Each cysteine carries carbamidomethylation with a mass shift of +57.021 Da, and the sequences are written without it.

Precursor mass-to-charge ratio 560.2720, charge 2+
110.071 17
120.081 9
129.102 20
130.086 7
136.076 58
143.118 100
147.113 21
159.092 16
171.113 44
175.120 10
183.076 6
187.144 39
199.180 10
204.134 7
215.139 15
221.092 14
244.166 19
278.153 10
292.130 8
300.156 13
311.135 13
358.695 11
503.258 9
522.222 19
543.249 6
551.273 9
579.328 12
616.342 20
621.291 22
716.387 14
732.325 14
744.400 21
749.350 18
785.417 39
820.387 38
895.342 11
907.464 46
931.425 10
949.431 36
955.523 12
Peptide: GLEAQVDEMK (prob. 99%)
Mods: none
Molecular formula: C46H78N12O18S
Calculated mass: 1118.5278 Da
Precursor mass error: +1.5 ppm
Matched intensity: 45%
Cleavages seen: 7 of 9
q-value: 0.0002
Order not shown by the fragments: G1-L2, D7-E8
Annotation:
110.071 17 none
120.081 9 none
129.102 20 y1-H2O
130.086 7 y1-NH3
136.076 58 none
143.118 100 a2
147.113 21 y1
159.092 16 none
171.113 44 b2
175.120 10 none
183.076 6 none
187.144 39 none
199.180 10 none
204.134 7 none
215.139 15 none
221.092 14 none
244.166 19 none
278.153 10 y2
292.130 8 none
300.156 13 b3
311.135 13 none
358.695 11 none
503.258 9 none
522.222 19 y4
543.249 6 none
551.273 9 none
579.328 12 none
616.342 20 none
621.291 22 y5
716.387 14 none
732.325 14 y6-NH3
744.400 21 none
749.350 18 y6
785.417 39 none
820.387 38 y7
895.342 11 none
907.464 46 none
931.425 10 y8-H2O
949.431 36 y8
955.523 12 none

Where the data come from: Origin (species): Scophthalmus maximus. The sample: material: liver lipid droplets; time: 48 hours post-injection; treatment: PBS injection (control). Cleavage enzyme: trypsin. Instrument: Q Exactive HF; fragmentation: HCD.